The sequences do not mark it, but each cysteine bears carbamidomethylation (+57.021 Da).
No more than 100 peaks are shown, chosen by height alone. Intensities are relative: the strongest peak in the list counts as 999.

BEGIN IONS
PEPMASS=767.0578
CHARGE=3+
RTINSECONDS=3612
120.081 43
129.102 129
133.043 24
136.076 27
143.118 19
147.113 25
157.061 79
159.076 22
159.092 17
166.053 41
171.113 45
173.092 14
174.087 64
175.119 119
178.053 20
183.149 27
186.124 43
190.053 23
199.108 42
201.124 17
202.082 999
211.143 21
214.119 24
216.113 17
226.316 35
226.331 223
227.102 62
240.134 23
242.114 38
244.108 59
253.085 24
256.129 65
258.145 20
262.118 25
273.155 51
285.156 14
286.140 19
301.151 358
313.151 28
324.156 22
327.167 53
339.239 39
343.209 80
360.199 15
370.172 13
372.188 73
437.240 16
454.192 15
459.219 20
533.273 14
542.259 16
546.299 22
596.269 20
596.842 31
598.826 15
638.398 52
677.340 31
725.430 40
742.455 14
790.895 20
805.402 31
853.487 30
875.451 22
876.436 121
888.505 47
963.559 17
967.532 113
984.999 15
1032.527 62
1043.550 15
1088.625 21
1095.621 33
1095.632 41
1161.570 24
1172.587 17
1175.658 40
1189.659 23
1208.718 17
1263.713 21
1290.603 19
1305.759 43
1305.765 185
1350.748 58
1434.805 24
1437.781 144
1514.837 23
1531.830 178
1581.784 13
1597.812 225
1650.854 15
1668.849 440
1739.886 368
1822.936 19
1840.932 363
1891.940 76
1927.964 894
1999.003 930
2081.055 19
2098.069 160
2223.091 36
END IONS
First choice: SNVASTAACSSASSLGLGLAYRR (confidence 0.90)
Modified residues: only the fixed ones
Calculated monoisotopic mass: 2298.1386 Da
Precursor mass error: +5.6 ppm
Matched intensity: 68%
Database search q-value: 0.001
Measured neutral mass: 2298.152 Da
Peak labels:
mz,ion
133.043,C(cam) immonium
136.076,Y immonium
143.118,internal VA-28
159.076,internal AS
171.113,internal VA
173.092,internal TA
174.087,a2
175.119,y1
186.124,internal NV-28
201.124,internal SL
202.082,b2
214.119,internal NV
240.134,internal VAS-18
258.145,internal VAS
273.155,a3
285.156,internal NVA
301.151,b3
372.188,b4
459.219,b5
542.259,b6-18
596.842,y11^2
790.895,y15-17^2
888.505,y8-17
1088.625,y10-17
1175.658,y11-17
1263.713,y12
1350.748,y13
1437.781,y14
1597.812,y15
1668.849,y16
1739.886,y17
1822.936,y18-18
1840.932,y18
1927.964,y19
1999.003,y20
2081.055,y21-17
2098.069,y21
Apparently also in the isolation window: GWEEGVAQMSVGQR [z=2] - b2 244.108, y3 360.199, y5 546.299, y6 677.340, y7 805.402, y8 876.436, y10 1032.527, y11 1161.570, y12 1290.603

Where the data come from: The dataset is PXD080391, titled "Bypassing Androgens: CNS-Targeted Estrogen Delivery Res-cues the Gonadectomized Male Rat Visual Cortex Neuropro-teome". The sample was taken from Rattus norvegicus. The sample: strain: Brown Norway; material: visual cortex; treatment: orchiectomy. Protease: trypsin. Mass spectrometer used: Orbitrap Exploris 480.